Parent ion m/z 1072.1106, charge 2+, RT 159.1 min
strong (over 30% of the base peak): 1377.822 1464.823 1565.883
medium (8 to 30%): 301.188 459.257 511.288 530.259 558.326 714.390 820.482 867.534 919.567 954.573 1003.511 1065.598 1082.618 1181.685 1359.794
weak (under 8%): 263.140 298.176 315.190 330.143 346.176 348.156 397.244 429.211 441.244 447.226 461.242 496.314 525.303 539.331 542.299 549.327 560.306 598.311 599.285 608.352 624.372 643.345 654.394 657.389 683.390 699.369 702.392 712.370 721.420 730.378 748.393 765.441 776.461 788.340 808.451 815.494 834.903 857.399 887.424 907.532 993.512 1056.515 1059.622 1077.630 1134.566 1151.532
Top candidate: VYTTLTSPVVQSPIVVGTPGK (99%)
Modified residues: none
Chemical formula: C98H163N23O30
Monoisotopic mass: 2142.1936 Da
Matched intensity: 66%
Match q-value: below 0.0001
From protein: RNA helicase (BN1205_051370, B6KQ13)
Organism: Toxoplasma gondii
Measured neutral mass: 2142.207 Da
Residues the ladder does not order: V1-Y2, T3-L5, P8-V9, P13-I14, G17-T18, P19-K21
Peak identities: 263.14 (b2), 298.18 (int SPI), 301.19 (y3), 346.18 (b3-H2O), 397.24 (int SPIV), 441.24 (y5-H2O), 447.23 (b4-H2O), 459.26 (y5), 511.29 (int PVVQS), 558.33 (y6), 560.31 (b5-H2O), 657.39 (y7), 748.39 (b7-H2O), 867.53 (y9), 954.57 (y10), 1065.60 (y11-NH3), 1082.62 (y11), 1181.69 (y12), 1359.79 (y14-H2O), 1377.82 (y14), 1464.82 (y15), 1565.88 (y16)

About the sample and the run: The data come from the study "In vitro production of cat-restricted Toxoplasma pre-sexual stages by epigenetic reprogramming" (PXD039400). The study covers Homo sapiens and Toxoplasma gondii RH. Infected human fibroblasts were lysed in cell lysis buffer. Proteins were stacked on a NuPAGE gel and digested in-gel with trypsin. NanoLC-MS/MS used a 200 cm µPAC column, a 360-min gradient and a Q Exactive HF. Digestion was done with trypsin. The experiment used Q Exactive HF as its mass spectrometer.